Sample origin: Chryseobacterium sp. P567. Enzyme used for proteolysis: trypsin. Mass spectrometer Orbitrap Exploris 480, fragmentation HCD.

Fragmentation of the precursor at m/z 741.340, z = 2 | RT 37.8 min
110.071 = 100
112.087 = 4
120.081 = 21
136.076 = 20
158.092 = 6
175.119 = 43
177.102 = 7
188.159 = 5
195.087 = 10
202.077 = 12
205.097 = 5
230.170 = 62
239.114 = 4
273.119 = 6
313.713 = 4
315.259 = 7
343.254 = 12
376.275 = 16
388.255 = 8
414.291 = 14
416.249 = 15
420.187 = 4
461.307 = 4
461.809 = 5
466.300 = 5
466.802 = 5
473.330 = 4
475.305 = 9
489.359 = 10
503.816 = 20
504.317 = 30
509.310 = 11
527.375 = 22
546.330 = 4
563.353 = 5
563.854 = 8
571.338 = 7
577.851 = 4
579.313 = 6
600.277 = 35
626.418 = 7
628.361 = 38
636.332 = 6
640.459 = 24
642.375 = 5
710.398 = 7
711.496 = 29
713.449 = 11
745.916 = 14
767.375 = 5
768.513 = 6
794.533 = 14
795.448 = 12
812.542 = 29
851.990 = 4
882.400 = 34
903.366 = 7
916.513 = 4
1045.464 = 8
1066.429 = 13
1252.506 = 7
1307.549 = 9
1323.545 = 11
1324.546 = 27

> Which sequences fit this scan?
[+229.1629]-WYGMDYFDR
Posterior probability: 99%

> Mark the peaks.
230.170 = tag ion; 175.119 = y1; 600.277 = y4; 882.400 = b5; 120.081 = Imm-F; 136.076 = Imm-Y; 416.249 = b1; 1066.429 = y8; 1307.549 = b8; 1045.464 = b6; 388.255 = a1; 903.366 = y7; 273.119 = y2-NH3; 636.332 = b3; 158.092 = y1-NH3; 579.313 = b2; 767.375 = b4; 112.087 = Imm-R-NH3; 420.187 = y3-NH3

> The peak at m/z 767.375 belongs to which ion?
The identity of the m/z 767.375 peak is b4: the first 4 residues (WYGM), charge 1+.

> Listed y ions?
y1, y4, y7 and y8.